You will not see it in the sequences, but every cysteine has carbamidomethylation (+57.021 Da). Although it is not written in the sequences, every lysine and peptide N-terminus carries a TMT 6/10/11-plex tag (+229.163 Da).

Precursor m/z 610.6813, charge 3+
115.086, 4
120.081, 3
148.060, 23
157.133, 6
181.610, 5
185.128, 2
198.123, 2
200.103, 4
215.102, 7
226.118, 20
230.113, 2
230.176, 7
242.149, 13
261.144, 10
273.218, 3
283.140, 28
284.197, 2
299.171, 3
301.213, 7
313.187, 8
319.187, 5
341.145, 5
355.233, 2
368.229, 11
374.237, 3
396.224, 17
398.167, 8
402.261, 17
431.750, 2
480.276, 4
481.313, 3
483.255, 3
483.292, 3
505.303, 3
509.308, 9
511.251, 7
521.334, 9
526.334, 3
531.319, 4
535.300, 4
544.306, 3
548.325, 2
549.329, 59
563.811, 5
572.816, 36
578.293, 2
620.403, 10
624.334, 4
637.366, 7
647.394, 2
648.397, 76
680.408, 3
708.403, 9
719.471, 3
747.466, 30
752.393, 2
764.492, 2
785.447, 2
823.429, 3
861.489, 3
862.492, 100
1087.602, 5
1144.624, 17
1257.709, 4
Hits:
1. ATFVVDPQGIIQAIE (prob. 99%)
Chemical formula: C81[13C]4H137N18[15N]O25 | Theoretical neutral mass: 1829.0138 Da | Precursor mass error: +4.5 ppm | Bond coverage: 11 of 14 | Source protein: Alkyl hydroperoxide reductase C (ahpC, P0AE10) | Residues: 121-135 | Specificity: one end was not made by the enzyme
Peak assignments:
  120.081 imm(F)
  148.060 y(1)+
  157.133 internal AI-CO
  185.128 internal AI
  198.123 internal PQ-CO
  200.103 internal QA
  215.102 internal VD
  226.118 internal PQ
  242.149 internal IQ
  261.144 y(2)+
  273.218 a(1)+
  283.140 internal PQG
  284.197 internal GII
  299.171 internal QGI
  301.213 b(1)+
  313.187 internal IQA
  341.145 internal DPQ
  355.233 internal IIQ
  396.224 internal PQGI
  398.167 internal DPQG
  402.261 b(2)+
  509.308 internal PQGII
  521.334 a(3)+
  531.319 b(3)-H2O+
  549.329 b(3)+
  620.403 a(4)+
  637.366 internal PQGIIQ
  648.397 b(4)+
  719.471 a(5)+
  747.466 b(5)+
  862.492 b(6)+
  1087.602 b(8)+
  1144.624 b(9)+
  1257.709 b(10)+

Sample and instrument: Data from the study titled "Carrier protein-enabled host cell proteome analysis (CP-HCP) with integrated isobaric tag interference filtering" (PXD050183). This one is from Escherichia coli. The sample: strain: DH5-alpha; material: cell lysate digest; medium: LB broth. Peptides were generated by digestion with trypsin. Spectra were acquired by HCD fragmentation; the instrument was Orbitrap Fusion.